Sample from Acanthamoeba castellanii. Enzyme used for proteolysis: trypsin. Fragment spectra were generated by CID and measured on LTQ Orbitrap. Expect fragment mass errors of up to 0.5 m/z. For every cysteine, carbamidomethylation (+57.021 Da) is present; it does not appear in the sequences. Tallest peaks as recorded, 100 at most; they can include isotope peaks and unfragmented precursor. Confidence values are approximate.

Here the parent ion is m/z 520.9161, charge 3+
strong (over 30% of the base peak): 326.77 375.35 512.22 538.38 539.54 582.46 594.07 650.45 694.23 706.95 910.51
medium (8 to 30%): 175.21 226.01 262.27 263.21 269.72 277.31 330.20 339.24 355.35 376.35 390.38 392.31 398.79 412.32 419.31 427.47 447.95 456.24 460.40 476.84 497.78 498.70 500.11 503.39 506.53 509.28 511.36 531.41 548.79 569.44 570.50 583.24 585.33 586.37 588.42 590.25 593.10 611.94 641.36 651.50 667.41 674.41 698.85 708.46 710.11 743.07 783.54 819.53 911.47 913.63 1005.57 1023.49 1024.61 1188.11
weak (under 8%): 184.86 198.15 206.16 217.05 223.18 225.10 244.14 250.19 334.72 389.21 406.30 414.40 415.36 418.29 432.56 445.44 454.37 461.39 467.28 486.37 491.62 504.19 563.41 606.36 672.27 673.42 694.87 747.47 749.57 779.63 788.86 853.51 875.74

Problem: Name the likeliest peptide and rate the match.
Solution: FDSPYGDAGLYLSR
Confidence: very strong

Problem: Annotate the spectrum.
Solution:
  175.21 y1
  244.14 y2-H2O
  262.27 y2
  269.72 y4^2
  375.35 y3
  390.38 y7^2
  418.29 b8-H2O^2
  419.31 a4
  427.47 b8^2
  447.95 y8^2
  503.39 b10-H2O^2
  512.22 b10^2
  538.38 y4
  539.54 y4+i
  594.07 b11^2
  606.36 y11^2
  651.50 y5
  667.41 b6
  694.23 b13^2
  708.46 y6
  779.63 y7
  853.51 b8
  910.51 b9
  911.47 b9+i
  1005.57 b10-H2O
  1023.49 b10
  1024.61 b10+i

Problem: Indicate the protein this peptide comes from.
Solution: Leucine-binding protein domain-containing protein (ACA1_279470, L8H749), residues 81 to 94.

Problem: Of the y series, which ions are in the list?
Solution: y1, y2, y3, y4, y5, y6, y7, y8 and y11.

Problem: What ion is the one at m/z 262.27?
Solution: The peak at m/z 262.27 is assigned to y2, which represents the last 2 residues (SR), charge 1+.

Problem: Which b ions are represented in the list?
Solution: b6, b8, b9, b10, b11 and b13.